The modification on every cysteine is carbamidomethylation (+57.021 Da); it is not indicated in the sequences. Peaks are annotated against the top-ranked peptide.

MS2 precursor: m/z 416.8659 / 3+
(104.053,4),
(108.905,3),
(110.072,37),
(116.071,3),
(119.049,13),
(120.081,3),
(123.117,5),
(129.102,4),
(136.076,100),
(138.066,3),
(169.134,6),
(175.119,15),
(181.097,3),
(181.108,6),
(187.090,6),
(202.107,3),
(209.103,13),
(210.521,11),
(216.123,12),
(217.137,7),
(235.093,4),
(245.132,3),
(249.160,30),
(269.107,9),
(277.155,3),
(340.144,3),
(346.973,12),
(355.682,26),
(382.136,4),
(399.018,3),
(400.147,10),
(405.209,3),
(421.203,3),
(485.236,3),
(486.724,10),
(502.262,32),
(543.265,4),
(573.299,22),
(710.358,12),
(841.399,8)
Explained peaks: 104.05 (imm M) | 110.07 (imm H) | 136.08 (imm Y) | 175.12 (y1) | 181.11 (internal-HA-CO) | 209.10 (internal-HA) | 217.14 (internal-IM-CO) | 245.13 (internal-IM) | 249.16 (a2) | 269.11 (internal-MH) | 277.16 (b2) | 340.14 (internal-MHA) | 355.68 (y6++) | 400.15 (internal-MMH) | 405.21 (y3) | 421.20 (y7++) | 485.24 (y4-NH3) | 486.72 (y8++) | 502.26 (y4) | 543.27 (y9++) | 573.30 (y5) | 710.36 (y6) | 841.40 (y7)
Suggested sequence: YIMMHAPTER, 0.99
Error: -2.6 ppm
Species: Escherichia coli
Residues the ladder does not order: T8-E9

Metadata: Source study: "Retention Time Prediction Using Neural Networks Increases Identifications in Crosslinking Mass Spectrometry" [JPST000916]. Derived from Escherichia coli. Sample conditions: strain: K-12 BW25113; material: cell lysate (soluble high molecular weight proteome); treatment: crosslinked with disuccinimidyl suberate; extract: SEC fractions pooled, SCX and hSAX fractionation; fraction: SCX 18, hSAX 10. Digestion enzyme: trypsin. The instrument was Q Exactive.